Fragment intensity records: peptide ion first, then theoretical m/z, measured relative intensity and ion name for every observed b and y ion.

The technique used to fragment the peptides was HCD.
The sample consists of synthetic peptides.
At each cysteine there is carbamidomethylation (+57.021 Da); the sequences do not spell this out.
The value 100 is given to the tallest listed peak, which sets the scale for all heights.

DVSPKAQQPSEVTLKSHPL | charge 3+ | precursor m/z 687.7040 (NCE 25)
215.103 33 b2
229.155 100 y2
302.135 16 b3
366.214 5 y3
398.240 12 y7^2+
427.722 13 b8^2+
447.774 14 y8^2+
453.246 10 y4
476.248 4 b9^2+
512.295 9 y9^2+
519.764 5 b10^2+
581.341 25 y5
584.286 7 b11^2+
598.320 3 b6
604.338 55 y11^2+
633.820 5 b12^2+
668.367 6 y12^2+
684.344 6 b13^2+
694.425 20 y6
726.378 15 b7
732.396 5 y13^2+
767.915 7 y14^2+
795.472 47 y7
831.962 8 y15^2+
848.449 8 b16^2+
854.437 38 b8
880.489 33 y16^2+
894.541 25 y8
916.979 76 b17^2+
924.005 44 y17^2+
1023.583 13 y9
1110.615 9 y10
1167.564 7 b11
1207.668 11 y11

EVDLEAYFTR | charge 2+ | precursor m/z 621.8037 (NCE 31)
175.119 10 y1
229.118 23 b2
276.167 10 y2
344.145 17 b3
423.235 27 y3
450.235 1 y7^2+
457.229 3 b4
586.298 44 y4
657.336 100 y5
786.378 95 y6
899.462 29 y7
1014.489 83 y8
1113.557 1 y9

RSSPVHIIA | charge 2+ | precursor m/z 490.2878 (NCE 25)
203.139 4 y2
316.223 2 y3
331.172 1 b3
332.680 81 b6^2+
389.222 100 b7^2+
445.764 41 b8^2+
453.282 2 y4
527.294 10 b5
649.403 1 y6
664.353 17 b6
777.437 6 b7

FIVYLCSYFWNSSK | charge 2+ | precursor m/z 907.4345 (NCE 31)
147.113 21 y1
261.160 100 b2
321.177 8 y3
360.228 36 b3
435.220 28 y4
523.292 13 b4
621.299 39 y5
768.367 23 y6
931.431 28 y7
1018.463 27 y8
1178.494 49 y9
1291.578 39 y10
1454.641 33 y11
1553.709 22 y12

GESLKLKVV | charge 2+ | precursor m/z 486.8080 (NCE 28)
118.086 36 y1
187.071 52 b2
217.155 39 y2
274.103 22 b3
345.250 11 y3
350.260 5 y6^2+
378.734 6 b7^2+
387.187 11 b4
393.776 51 y7^2+
428.269 100 b8^2+
458.334 6 y4
515.282 9 b5
586.429 26 y5
628.366 42 b6
699.513 12 y6
756.461 51 b7
786.545 42 y7
855.530 30 b8

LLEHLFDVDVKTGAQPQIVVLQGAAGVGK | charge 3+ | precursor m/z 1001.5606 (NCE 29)
147.113 12 y1
204.134 33 y2
227.175 9 b2
303.203 9 y3
360.224 22 y4
431.261 17 y5
493.277 42 b4
502.298 13 y6
559.320 36 y7
606.361 64 b5
668.901 45 y14^2+
687.378 19 y8
705.885 14 b12^2+
753.429 21 b6
800.462 39 y9
833.944 37 b15^2+
868.456 36 b7
899.531 50 y10
946.499 20 b17^2+
961.065 26 y20^2+
967.525 36 b8
998.599 49 y11
1003.041 12 b18^2+
1018.579 16 y21^2+
1052.575 25 b19^2+
1082.552 44 b9
1102.110 18 b20^2+
1111.683 14 y12
1125.626 15 y23^2+
1181.620 44 b10
1199.160 36 y24^2+
1255.703 19 y25^2+
1336.795 100 y14
1666.880 17 b15

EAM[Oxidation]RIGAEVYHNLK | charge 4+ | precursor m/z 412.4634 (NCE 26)
147.113 19 y1
201.087 13 b2
256.153 6 y4^2+
260.197 4 y2
325.175 5 y8^3+
337.685 17 y5^2+
344.182 2 y9^3+
373.187 1 b7^2+
374.240 20 y3
381.877 1 y10^3+
387.219 30 y6^2+
433.910 57 y11^3+
451.740 28 y7^2+
482.922 27 y12^3+
506.601 12 y13^3+
511.299 33 y4
515.769 100 y9^2+
572.311 5 y10^2+
674.362 43 y5
745.366 1 b7
773.430 18 y6
902.473 7 y7
973.477 1 b9
973.510 1 y8
1030.532 1 y9

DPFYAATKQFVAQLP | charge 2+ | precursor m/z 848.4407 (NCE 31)
116.071 53 y1
213.087 29 b2
229.155 45 y2
360.155 100 b3
511.751 8 b9^2+
523.219 43 b4
585.285 21 b10^2+
594.256 43 b5
634.819 8 b11^2+
665.293 25 b6
670.338 22 b12^2+
734.367 8 b13^2+
766.341 21 b7
894.436 14 b8
1022.494 22 b9
1169.563 30 b10
1268.631 16 b11
1339.668 17 b12
1467.727 11 b13

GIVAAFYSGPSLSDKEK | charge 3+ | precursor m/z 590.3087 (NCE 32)
147.113 7 y1
171.113 90 b2
270.181 40 b3
276.155 6 y2
341.218 9 b4
404.250 13 y3
412.255 4 b5
452.243 13 y8^2+
480.753 20 y9^2+
519.277 6 y4
524.269 34 y10^2+
605.801 51 y11^2+
606.309 46 y5
679.335 45 y12^2+
714.854 59 y13^2+
719.393 10 y6
750.372 64 y14^2+
799.907 33 y15^2+
806.425 8 y7
903.478 45 y8
960.500 67 y9
1047.532 100 y10
1210.595 46 y11
1357.663 7 y12
1428.701 2 y13

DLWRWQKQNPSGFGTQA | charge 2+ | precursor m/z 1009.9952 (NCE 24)
218.114 5 y2
523.251 6 y5
571.299 8 b4
764.357 46 y8
822.408 23 b13^2+
850.918 11 b14^2+
878.400 23 y9
885.437 29 b6
901.442 31 b15^2+
952.482 41 y16^2+
965.471 100 b16^2+
1006.459 11 y10
1013.532 19 b7
1134.554 10 y11
1141.590 21 b8
1255.633 34 b9

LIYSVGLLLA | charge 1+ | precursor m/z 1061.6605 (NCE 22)
576.339 12 b5
633.361 26 b6
746.445 72 b7
859.529 100 b8
972.613 78 b9

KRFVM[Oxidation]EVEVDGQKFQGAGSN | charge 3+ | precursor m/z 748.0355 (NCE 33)
133.061 100 y1
220.093 34 y2
277.114 12 y3
285.203 4 b2
339.691 4 b5^2+
348.151 5 y4
404.213 22 b6^2+
405.173 8 y5
432.272 2 b3
453.747 23 b7^2+
468.730 2 y9^2+
518.268 23 b8^2+
531.340 7 b4
533.231 2 y6
567.802 7 b9^2+
604.289 2 y12^2+
625.316 9 b10^2+
653.827 2 b11^2+
678.376 7 b5
680.300 4 y7
717.856 4 b12^2+
781.903 3 b13^2+
807.418 16 b6
808.395 13 y8
855.438 5 b14^2+
906.487 10 b7
919.467 5 b15^2+
936.453 4 y9
983.496 3 b17^2+
993.475 8 y10
1035.529 13 b8
1108.502 6 y11
1134.598 3 b9
1207.570 2 y12
1249.625 3 b10

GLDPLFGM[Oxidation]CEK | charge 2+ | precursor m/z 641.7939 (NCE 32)
147.113 7 y1
171.113 57 b2
276.155 3 y2
286.140 27 b3
383.193 11 b4
394.159 3 y6^2+
436.186 14 y3
450.701 3 y7^2+
496.277 5 b5
499.228 81 y8^2+
556.741 4 y9^2+
583.221 7 y4
613.283 1 y10^2+
640.243 65 y5
643.345 5 b6
700.366 1 b7
787.311 100 y6
847.402 1 b8
900.395 26 y7
997.448 41 y8
1112.475 8 y9